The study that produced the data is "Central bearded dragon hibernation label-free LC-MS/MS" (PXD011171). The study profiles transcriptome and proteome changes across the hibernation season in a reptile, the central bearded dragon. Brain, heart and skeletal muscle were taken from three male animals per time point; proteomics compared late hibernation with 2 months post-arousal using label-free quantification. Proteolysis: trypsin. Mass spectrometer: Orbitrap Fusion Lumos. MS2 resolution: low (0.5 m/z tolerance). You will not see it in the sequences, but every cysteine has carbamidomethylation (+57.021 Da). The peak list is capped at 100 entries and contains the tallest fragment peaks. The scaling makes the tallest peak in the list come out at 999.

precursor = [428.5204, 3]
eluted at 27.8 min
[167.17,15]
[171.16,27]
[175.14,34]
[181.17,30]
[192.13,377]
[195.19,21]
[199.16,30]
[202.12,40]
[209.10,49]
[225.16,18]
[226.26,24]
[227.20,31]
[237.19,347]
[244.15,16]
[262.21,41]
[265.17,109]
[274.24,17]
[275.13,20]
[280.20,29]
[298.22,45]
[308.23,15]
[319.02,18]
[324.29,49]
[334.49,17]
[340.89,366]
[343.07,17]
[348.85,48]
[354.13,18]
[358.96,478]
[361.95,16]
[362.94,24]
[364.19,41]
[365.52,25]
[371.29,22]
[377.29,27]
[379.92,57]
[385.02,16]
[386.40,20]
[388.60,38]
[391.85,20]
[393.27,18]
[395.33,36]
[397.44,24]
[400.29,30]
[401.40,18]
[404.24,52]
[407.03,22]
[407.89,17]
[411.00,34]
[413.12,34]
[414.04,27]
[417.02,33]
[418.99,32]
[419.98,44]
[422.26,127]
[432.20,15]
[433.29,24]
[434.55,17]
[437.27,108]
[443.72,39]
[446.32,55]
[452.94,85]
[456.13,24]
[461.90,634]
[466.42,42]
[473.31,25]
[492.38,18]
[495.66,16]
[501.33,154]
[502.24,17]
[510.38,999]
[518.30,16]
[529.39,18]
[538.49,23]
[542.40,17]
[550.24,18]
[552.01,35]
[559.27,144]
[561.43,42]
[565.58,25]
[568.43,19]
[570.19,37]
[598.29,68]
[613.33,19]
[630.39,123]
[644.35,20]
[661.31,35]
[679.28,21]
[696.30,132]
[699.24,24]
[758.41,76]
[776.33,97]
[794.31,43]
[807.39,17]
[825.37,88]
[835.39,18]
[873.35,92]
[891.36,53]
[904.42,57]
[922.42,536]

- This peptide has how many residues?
  The peptide has 10 residues.

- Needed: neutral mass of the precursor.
  With 1.00728 as the proton mass, (m/z − 1.00728) × 3 = 1282.539 Da.

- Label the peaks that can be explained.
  {"237.19": "a2", "262.21": "y2", "265.17": "b2", "340.89": "y8³⁺", "422.26": "y3", "452.94": "y7-H2O²⁺", "461.90": "y7²⁺", "501.33": "y8-H2O²⁺", "510.38": "y8²⁺", "559.27": "y4", "696.30": "y5", "825.37": "y6", "922.42": "y7"}

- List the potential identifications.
  - YTPPEHHCDK (99%)

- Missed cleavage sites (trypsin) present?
  No missed sites.

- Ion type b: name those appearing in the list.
  b2.